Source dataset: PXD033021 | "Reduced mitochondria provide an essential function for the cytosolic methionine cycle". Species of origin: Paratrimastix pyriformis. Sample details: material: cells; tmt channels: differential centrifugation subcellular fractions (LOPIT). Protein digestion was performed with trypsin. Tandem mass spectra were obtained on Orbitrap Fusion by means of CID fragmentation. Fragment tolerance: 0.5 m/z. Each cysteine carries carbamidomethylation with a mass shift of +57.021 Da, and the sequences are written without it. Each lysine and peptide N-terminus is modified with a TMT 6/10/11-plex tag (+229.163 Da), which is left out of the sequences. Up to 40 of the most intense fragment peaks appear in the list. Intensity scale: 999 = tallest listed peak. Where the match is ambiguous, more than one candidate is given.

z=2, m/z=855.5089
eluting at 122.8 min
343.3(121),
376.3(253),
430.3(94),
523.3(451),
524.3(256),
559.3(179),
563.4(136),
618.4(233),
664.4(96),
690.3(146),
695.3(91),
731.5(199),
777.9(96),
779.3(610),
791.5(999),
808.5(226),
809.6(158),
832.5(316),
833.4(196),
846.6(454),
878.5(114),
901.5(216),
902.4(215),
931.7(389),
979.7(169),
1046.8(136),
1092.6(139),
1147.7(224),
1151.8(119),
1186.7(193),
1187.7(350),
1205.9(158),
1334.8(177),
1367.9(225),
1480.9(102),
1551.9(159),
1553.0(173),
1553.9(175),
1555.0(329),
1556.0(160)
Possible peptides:
* LGYTDVTILEK [99%]
Modified residues: only the fixed ones | Chemical formula: C73[13C]8H134N14[15N]2O23 | Monoisotopic mass: 1709.0017 Da | Precursor mass error: +0.9 ppm | Explained intensity: 51% | Cleavages seen: 9 of 10 | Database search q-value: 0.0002 | Measured neutral mass: 1709.003 Da | Order not shown by the fragments: G2-Y3
Identified fragments: 343.3: b1 | 376.3: y1 | 563.4: b3 | 618.4: y3 | 664.4: b4 | 731.5: y4 | 779.3: b5 | 832.5: y5 | 833.4: y5+i | 846.6: p-18^2 | 878.5: b6 | 931.7: y6 | 979.7: b7 | 1046.8: y7 | 1092.6: b8 | 1147.7: y8 | 1187.7: b9-18 | 1205.9: b9 | 1334.8: b10 | 1367.9: y10